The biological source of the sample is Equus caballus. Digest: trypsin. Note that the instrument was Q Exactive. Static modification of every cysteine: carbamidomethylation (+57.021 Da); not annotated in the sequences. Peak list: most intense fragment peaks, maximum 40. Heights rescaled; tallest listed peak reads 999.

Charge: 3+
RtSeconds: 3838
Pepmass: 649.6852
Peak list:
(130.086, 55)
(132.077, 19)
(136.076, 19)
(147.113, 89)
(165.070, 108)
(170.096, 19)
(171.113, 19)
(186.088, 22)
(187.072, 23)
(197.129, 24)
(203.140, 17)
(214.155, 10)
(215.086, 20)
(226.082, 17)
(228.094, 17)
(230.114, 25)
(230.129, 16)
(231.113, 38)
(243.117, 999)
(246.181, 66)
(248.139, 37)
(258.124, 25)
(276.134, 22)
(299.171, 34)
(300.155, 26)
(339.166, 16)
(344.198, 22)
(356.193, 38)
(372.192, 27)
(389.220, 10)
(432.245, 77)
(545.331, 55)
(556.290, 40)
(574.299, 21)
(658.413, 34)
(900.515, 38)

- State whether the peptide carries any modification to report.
  No, none to report.

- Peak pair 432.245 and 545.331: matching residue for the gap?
  The difference is 113.086, which corresponds to leucine or isoleucine (L/I), residue mass 113.084.

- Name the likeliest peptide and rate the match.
    QFLGQMTQLNQLLGEVK | 99%

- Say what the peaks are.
  m/z 130.086: y1-NH3
m/z 147.113: y1
m/z 246.181: y2
m/z 248.139: a2
m/z 258.124: b2-H2O
m/z 276.134: b2
m/z 299.171: int(LGQ)
m/z 300.155: int(LGE)
m/z 356.193: int(QLN)
m/z 372.192: b3-NH3
m/z 389.220: b3
m/z 432.245: y4
m/z 545.331: y5
m/z 556.290: b5-H2O
m/z 574.299: b5
m/z 658.413: y6
m/z 900.515: y8